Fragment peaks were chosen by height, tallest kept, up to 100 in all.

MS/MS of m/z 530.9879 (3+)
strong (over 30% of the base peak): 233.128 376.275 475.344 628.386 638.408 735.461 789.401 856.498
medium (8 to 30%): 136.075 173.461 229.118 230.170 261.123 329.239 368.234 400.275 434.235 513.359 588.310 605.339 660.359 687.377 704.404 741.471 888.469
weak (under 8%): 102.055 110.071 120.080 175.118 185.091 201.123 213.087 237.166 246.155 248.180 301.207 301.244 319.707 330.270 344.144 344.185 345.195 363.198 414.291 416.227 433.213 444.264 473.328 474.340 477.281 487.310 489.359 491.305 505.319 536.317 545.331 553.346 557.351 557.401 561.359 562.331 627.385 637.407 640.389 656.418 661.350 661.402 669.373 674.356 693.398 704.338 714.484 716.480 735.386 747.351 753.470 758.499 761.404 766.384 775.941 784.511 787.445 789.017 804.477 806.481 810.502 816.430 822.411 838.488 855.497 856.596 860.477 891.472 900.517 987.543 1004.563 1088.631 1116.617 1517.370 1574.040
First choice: (+229.16)-VALDLDPYVK(+229.16) (confidence 99%)
PTMs: a TMT 6/10/11-plex tag on the N-terminus and a TMT 6/10/11-plex tag on K10; Chemical formula: C69[13C]8H125N13[15N]2O20; Calculated mass: 1589.9434 Da; Share of listed intensity explained: 62%; Bonds covered: 9 of 9; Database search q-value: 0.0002; Organism: Homo sapiens; Observed mass: 1589.942 Da
Fragment ions: imm Y = 136.075, int DP-CO = 185.091, int LD-CO = 201.123, int DP = 213.087, int LD = 229.118, whole tag = 230.170, int PY-CO = 233.128, int PY = 261.123, a1 = 301.244, y3^2+ = 319.707, b1 = 329.239, int DLD = 344.144, y4^2+ = 368.234, y1 = 376.275, b2 = 400.275, y2 = 475.344, b3 = 513.359, b4 = 628.386, y3 = 638.408, y4 = 735.461, b5 = 741.471, b6-H2O = 838.488, b6 = 856.498, b8 = 1116.617

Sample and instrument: Source species: Homo sapiens. Sample conditions: material: sperm from semen; clinical group: normal. The peptides result from digestion with trypsin. Spectra were recorded on Orbitrap Fusion using HCD fragmentation.